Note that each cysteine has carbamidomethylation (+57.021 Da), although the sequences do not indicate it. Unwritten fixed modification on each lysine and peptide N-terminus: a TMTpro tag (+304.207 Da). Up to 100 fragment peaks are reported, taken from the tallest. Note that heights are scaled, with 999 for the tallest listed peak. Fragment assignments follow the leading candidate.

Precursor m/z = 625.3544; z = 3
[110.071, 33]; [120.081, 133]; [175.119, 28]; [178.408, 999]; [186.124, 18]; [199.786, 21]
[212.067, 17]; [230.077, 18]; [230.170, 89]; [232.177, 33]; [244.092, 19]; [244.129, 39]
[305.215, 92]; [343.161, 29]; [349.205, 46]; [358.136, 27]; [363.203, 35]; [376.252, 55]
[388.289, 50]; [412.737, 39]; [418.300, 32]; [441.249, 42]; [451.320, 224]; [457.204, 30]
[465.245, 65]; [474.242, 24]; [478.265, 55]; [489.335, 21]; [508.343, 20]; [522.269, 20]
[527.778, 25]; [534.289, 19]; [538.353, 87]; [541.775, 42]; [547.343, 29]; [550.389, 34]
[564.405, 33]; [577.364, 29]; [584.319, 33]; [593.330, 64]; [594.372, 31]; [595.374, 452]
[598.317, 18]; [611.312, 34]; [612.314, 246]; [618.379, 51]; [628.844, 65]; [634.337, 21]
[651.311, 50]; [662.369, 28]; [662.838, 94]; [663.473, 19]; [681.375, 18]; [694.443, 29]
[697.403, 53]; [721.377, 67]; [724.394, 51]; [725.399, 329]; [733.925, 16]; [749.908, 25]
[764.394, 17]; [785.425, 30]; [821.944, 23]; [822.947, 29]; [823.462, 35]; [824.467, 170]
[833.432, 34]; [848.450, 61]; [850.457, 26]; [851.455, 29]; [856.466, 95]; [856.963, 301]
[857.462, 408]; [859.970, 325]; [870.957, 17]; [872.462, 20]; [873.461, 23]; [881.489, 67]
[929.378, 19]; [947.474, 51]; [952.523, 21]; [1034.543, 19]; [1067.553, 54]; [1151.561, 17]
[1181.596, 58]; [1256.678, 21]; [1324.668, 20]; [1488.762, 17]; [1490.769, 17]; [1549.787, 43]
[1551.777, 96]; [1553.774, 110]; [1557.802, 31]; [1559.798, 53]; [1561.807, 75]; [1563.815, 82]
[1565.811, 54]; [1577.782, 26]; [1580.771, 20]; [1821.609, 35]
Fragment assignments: y(1) +K at 451.320 | y(2) +V at 550.389 | y(8)^2+ at 593.330 | y(9) +A at 1256.678 | y(9)^2+ at 628.844 | y(11)^2+ +LE at 749.908 | b(1) +A at 376.252 | b(2) +L at 489.335 | b(3) +E at 618.379 | b(10) at 1324.668 | y(8)-18^2+ at 584.319 | b(6)-17 at 857.462 | cleaved tag at 305.215
Best candidate: ALEAANGELEVK plus a sodium ion in place of a proton (+21.982 Da), site not determined (unlikely, 35%); alternatively something else (likely, 65%)

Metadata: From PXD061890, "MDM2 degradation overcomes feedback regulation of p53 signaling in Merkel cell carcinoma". The sample originates from Homo sapiens. Proteins were proteolysed with trypsin. Instrument and fragmentation method: Orbitrap Fusion Lumos, HCD.